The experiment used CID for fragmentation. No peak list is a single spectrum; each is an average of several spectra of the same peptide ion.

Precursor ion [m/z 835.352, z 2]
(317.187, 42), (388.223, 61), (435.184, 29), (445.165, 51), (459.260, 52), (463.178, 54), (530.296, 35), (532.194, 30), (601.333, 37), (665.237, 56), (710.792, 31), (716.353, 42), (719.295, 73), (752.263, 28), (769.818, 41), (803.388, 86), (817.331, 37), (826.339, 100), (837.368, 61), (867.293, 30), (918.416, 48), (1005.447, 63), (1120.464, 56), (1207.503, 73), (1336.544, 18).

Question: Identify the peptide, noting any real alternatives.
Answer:
  MTTESDSDSDAAAAAAR (confidence 99%)

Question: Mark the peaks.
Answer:
317.187 y3 +AAR
388.223 y4 +A
459.260 y5 +A
530.296 y6 +A
601.333 y7 +A
716.353 y8 +D
803.388 y9 +S
918.416 y10 +D
1005.447 y11 +S
1120.464 y12 +D
1207.503 y13 +S
1336.544 y14 +E
719.295 y15(2+) +T
769.818 y16(2+) +T
463.178 b4
665.237 b6 +SD
752.263 b7 +S
867.293 b8 +D
710.792 y15-NH3(2+)
445.165 b4-H2O
532.194 b5-H2O
435.184 a4
826.339 precursor-H2O(2+)

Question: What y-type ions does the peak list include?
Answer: y3, y4, y5, y6, y7, y8, y9, y10, y11, y12, y13, y14, y15 and y16.

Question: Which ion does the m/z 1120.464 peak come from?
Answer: The identity of the m/z 1120.464 peak is y12: the last 12 residues (DSDSDAAAAAAR), charge 1+.

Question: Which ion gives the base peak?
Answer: Ion precursor-H2O(2+) is the peak at m/z 826.339: the whole peptide after loss of water.

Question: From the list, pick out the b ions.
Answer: b4, b6, b7 and b8.